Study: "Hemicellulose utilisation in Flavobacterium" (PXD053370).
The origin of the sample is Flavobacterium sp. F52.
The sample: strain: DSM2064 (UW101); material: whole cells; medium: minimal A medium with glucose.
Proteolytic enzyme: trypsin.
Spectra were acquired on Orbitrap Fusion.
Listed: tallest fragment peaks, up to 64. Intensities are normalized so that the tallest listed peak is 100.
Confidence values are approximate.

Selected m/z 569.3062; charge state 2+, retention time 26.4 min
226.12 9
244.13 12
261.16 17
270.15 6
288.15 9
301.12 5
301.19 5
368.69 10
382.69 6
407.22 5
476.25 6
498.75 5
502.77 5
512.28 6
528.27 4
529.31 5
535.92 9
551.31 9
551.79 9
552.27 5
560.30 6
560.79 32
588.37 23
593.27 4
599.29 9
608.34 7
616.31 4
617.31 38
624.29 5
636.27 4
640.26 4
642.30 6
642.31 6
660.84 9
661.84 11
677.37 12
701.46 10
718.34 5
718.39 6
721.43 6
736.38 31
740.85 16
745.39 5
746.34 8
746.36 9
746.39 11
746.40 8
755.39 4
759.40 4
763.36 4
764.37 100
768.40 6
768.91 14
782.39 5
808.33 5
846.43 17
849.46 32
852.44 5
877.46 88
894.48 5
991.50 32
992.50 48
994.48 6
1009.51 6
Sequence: MRELSFLNK [99%]
Mass error: -3.0 ppm | Bond coverage: 7 of 8 | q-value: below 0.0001 | From protein: DNA gyrase subunit B (gyrB_2, A0A1G5EI37) | Stretches of unproven order: M1-R2
Fragment annotation:
226.12 9 ?
244.13 12 y2-NH3
261.16 17 y2
270.15 6 ?
288.15 9 b2
301.12 5 ?
301.19 5 ?
368.69 10 ?
382.69 6 b6++
407.22 5 ?
476.25 6 ?
498.75 5 ?
502.77 5 ?
512.28 6 ?
528.27 4 ?
529.31 5 ?
535.92 9 ?
551.31 9 ?
551.79 9 ?
552.27 5 ?
560.30 6 p-H2O++
560.79 32 p-NH3++
588.37 23 ?
593.27 4 ?
599.29 9 b5-H2O
608.34 7 y5
616.31 4 ?
617.31 38 b5
624.29 5 ?
636.27 4 ?
640.26 4 ?
642.30 6 ?
642.31 6 ?
660.84 9 ?
661.84 11 ?
677.37 12 ?
701.46 10 ?
718.34 5 ?
718.39 6 ?
721.43 6 y6
736.38 31 a6
740.85 16 ?
745.39 5 ?
746.34 8 ?
746.36 9 b6-H2O
746.39 11 ?
746.40 8 ?
755.39 4 ?
759.40 4 ?
763.36 4 ?
764.37 100 b6
768.40 6 ?
768.91 14 ?
782.39 5 ?
808.33 5 ?
846.43 17 ?
849.46 32 a7
852.44 5 ?
877.46 88 b7
894.48 5 ?
991.50 32 b8
992.50 48 ?
994.48 6 ?
1009.51 6 ?